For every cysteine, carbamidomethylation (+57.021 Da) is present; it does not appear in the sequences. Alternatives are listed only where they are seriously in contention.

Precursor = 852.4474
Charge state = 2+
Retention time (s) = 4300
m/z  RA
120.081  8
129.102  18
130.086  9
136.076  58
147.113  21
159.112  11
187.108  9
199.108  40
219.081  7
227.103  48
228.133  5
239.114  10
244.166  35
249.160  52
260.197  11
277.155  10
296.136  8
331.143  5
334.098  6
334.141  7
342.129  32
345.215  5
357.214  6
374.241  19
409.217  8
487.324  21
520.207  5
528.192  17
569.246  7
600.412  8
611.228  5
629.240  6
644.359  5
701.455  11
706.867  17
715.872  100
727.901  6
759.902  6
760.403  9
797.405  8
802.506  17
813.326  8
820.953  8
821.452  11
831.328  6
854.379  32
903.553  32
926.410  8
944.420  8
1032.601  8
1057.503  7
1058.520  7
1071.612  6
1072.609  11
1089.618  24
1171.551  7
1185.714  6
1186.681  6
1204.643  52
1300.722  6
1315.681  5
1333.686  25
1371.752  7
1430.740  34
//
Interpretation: SVM[Oxidation]ADIDALKADITPK
Match probability: 85%
Alternative assignments: none found
Modified residues: oxidation on M3
Theoretical neutral mass: 1702.8811 Da
Precursor mass error: -0.5 ppm
Explained intensity: 13%
Bond coverage: 8 of 15
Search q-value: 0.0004
Source protein: Apolipoprotein A-I (LOC127362115, A0A8P4GDQ8)
Observed mass: 1702.880 Da
Stretches of unproven order: S1-V2, A4-D5, D7-K10, A11-I13
Fragment annotation:
y1	147.113
y2	244.166
y3	345.215
y6	644.359
y10	1071.612
b2	187.108
b3	334.141
b5	520.207
y1-H2O	129.102
y1-NH3	130.086
a2	159.112

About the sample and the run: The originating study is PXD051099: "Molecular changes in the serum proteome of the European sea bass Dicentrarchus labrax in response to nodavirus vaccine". Sample from Dicentrarchus labrax. Conditions of this sample: material: blood serum. Cleaved with trypsin. Acquisition was done on Orbitrap Exploris 480.